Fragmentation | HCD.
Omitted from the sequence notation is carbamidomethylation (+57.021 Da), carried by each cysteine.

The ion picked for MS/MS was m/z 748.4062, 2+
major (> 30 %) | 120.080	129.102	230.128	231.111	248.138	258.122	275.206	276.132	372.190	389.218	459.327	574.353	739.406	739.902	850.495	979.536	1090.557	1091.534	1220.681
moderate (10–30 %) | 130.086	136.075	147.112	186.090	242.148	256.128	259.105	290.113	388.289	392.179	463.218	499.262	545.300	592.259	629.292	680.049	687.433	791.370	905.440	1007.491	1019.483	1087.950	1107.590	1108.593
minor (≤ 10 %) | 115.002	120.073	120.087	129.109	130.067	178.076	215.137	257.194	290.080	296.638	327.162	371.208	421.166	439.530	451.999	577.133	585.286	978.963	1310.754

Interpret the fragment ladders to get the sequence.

Taking the precursor at m/z 748.4062 with its charge of 2+, we get a neutral mass of 1494.798 Da.

y series (read from the C-terminus; start 19.018, water plus a proton):
y1 147.112: +128.094 = K
y2 275.206: +128.094 = K
y3 388.289: +113.083 = L/I
y4 459.327: +71.038 = A
y5 574.353: +115.026 = D
y6 687.433: +113.080 = L/I
y7 850.495: +163.062 = Y
y8 979.536: +129.041 = E
y9 1107.590: +128.054 = Q
y10 1220.681: +113.091 = L/I
From the final y ion to the full peptide (MH+): 275.12 = tentatively F + Q, or K + M(+15.99), order unknown

Beginning at a proton (1.007), read the b ions from the N-terminus:
b2 276.132: +275.125 = tentatively F + Q, or K + M(+15.99), order unknown
b3 389.218: +113.086 = L/I

Together the steps give <gap 275.125>LQEYLDALKK, with each open stretch written as its mass. I and L are not distinguished.

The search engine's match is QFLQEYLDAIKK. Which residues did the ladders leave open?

Gap 275.125 -> QF (275.127)
Calculated mass 1494.808 Da; observed 1494.798 Da.

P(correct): 0.99
Annotation:
y1-H2O	129.102
F immonium	120.080
y9-NH3	1090.557
parent-NH3(2+)	739.902
y4	459.327
y2	275.206
y8	979.536
y7	850.495
b3-NH3	372.190
a2	248.138
y10	1220.681
b3	389.218
b2-H2O	258.122
b2	276.132
parent-H2O(2+)	739.406
y5	574.353
y1	147.112
y9 13C	1108.593
b5-NH3	629.292
y9-H2O(2+)	545.300
Y immonium	136.075
b2-NH3	259.105
y9	1107.590
y1-NH3	130.086
y6	687.433
int. LQ	242.148
b6-H2O	791.370
b8-H2O	1019.483
y3	388.289
int. YLD	392.179
b4-H2O	499.262
b7-NH3	905.440
int. YLDA	463.218
b3-H2O	371.208
y2-H2O	257.194
int. QEY	421.166